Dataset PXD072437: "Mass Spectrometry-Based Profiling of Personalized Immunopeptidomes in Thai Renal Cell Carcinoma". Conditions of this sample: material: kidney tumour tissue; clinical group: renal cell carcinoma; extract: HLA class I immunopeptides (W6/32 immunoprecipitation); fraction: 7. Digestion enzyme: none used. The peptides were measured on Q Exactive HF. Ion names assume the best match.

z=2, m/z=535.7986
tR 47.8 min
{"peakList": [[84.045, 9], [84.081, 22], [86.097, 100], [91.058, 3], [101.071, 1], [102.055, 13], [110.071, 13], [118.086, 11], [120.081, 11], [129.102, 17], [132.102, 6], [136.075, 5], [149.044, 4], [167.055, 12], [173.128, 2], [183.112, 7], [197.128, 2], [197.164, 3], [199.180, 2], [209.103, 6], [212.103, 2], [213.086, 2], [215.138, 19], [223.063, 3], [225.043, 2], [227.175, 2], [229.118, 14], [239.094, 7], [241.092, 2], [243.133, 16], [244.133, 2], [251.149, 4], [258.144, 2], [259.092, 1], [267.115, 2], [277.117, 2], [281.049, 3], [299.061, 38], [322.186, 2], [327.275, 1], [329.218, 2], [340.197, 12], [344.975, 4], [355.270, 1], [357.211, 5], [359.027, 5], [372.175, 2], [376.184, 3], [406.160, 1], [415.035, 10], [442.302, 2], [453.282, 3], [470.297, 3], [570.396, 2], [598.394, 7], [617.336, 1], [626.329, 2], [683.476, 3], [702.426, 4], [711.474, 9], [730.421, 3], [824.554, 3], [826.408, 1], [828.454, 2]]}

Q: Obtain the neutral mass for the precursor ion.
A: 1069.583 Da = 2 × (m/z − 1.00728).

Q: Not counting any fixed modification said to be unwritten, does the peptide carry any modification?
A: No, nothing to report.

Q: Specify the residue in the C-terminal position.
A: Residue: leucine or isoleucine (L/I).

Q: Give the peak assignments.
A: 84.045 imm E-H2O; 86.097 imm L/I; 102.055 imm E; 110.071 imm H; 120.081 imm F; 132.102 y1; 215.138 a2; 243.133 b2; 322.186 y3-H2O; 340.197 y3; 372.175 b3; 376.184 int(EFV); 406.160 int(EEF); 453.282 y4; 828.454 y7

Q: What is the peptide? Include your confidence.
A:
#1 IEEFVIHAL, 0.98